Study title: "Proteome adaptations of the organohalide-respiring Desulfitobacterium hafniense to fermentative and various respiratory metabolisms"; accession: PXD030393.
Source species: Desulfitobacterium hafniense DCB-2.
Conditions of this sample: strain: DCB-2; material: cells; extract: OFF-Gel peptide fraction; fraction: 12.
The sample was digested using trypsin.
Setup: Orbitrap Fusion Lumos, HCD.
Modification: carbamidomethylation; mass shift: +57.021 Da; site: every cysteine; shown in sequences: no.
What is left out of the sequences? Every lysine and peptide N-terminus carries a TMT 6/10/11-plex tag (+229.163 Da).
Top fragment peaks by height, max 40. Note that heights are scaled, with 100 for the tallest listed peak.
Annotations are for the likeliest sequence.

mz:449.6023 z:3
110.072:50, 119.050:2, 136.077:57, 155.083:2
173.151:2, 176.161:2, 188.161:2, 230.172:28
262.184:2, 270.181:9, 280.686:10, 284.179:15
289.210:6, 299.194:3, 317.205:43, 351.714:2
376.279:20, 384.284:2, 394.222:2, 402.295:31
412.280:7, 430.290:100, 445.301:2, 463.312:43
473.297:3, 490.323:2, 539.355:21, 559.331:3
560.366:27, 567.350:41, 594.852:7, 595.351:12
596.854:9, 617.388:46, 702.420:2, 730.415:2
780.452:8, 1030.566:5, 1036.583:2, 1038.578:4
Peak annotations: y1 (376.279), y2 (463.312), y3 (560.366), y3^2 (280.686), y4 (617.388), y5 (780.452), b1 (317.205), b2 (430.290), b3 (567.350), b3^2 (284.179), b4 (730.415), b5^2 (394.222), y2-18 (445.301), b2-18 (412.280), a1 (289.210), a2 (402.295), a3 (539.355), a4 (702.420), internal GP (155.083), H immonium (110.072), Y immonium (136.077), tag ion (230.172)
Peptide: SIHYGPSK (0.99)
Modifications: only the fixed ones | Monoisotopic mass: 1345.7760 Da | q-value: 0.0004 | Protein: Uncharacterized protein (Dhaf_3373, B8G2P1) | Organism: Desulfitobacterium hafniense | Order not fixed by the main ion series: none